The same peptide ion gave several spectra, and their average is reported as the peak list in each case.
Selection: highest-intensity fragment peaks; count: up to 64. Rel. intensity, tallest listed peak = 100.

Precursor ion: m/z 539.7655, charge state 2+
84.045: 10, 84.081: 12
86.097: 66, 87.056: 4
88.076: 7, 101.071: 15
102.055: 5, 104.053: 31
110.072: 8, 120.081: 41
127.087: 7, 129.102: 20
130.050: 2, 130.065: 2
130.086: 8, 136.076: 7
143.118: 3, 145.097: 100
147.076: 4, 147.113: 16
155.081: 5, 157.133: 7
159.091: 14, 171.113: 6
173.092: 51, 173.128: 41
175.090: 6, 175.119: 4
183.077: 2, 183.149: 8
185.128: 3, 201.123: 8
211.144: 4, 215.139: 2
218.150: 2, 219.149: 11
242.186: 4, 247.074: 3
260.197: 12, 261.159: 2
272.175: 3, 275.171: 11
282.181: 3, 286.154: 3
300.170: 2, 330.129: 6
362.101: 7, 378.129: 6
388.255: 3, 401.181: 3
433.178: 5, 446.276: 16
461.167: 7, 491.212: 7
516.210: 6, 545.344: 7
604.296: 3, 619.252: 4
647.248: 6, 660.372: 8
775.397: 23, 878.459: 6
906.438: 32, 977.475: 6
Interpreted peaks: y1+ at 147.113, y2+ at 260.197, y3+ at 446.276, y4+ at 545.344, y5+ at 660.372, y6+ at 775.397, y7+ at 906.438, y8+ at 977.475, b2+ at 173.092, y1-H2O+ at 129.102, y1-NH3+ at 130.086, y2-H2O+ at 242.186, b2-H2O+ at 155.081, a2+ at 145.097, int. MD at 247.074, int. WL-CO at 272.175, int. VW at 286.154, int. WL at 300.170, int. DDV at 330.129, int. MDD at 362.101, int. DVW at 401.181, int. MDDV at 461.167, int. DDVW at 516.210, immonium K-NH3 at 84.081, immonium L/I at 86.097, immonium M at 104.053, immonium W at 159.091
Interpretation: TAMDDVWLK (secure, 99%)
Chemical formula: C48H75N11O15S
Matched intensity: 63%
Cleavages seen: 8 of 8
Organism: Escherichia coli
Order taken from the database: none

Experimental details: The biological source of the sample is Escherichia coli. Fragmentation technique: HCD.